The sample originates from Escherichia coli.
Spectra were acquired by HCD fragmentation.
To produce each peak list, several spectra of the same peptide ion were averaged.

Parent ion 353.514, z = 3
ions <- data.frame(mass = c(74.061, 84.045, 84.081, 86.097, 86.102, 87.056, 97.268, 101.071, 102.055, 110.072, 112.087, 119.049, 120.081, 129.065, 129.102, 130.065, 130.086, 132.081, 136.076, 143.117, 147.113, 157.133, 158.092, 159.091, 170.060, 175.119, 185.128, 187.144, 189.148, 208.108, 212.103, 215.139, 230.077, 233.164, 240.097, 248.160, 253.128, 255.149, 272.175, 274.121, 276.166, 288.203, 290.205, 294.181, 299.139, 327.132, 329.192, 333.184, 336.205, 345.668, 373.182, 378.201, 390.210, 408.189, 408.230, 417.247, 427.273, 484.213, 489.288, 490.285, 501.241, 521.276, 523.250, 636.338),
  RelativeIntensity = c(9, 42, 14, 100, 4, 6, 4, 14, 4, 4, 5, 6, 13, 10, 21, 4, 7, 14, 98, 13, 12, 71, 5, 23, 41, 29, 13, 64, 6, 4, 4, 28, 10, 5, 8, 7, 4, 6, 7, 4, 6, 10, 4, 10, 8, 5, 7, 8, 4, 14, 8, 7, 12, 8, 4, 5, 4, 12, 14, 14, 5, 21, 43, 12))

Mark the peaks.
Imm-L/I	86.097
Imm-Y	136.076
a2	187.144
b4-H2O	523.250
Imm-Q-NH3	84.045
y1	175.119
b2	215.139
Imm-Q	101.071
y3	390.210
a1	74.061
internal YY-CO	299.139
y3-NH3	373.182
b3	378.201
y2	276.166
Imm-N	87.056
Imm-R-NH3	112.087
y4-NH3	501.241
y1-NH3	158.092
internal YY	327.132

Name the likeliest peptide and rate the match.
TLYYQNTR
Estimated probability: 99%

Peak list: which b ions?
b2 and b3.

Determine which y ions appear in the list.
y1, y2 and y3.

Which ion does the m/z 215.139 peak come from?
That peak, m/z 215.139, is b2: the first 2 residues (TL), charge 1+.

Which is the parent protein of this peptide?
Ribonucleoside-diphosphate reductase 1 subunit alpha (nrdA, P00452), residues 728 to 735.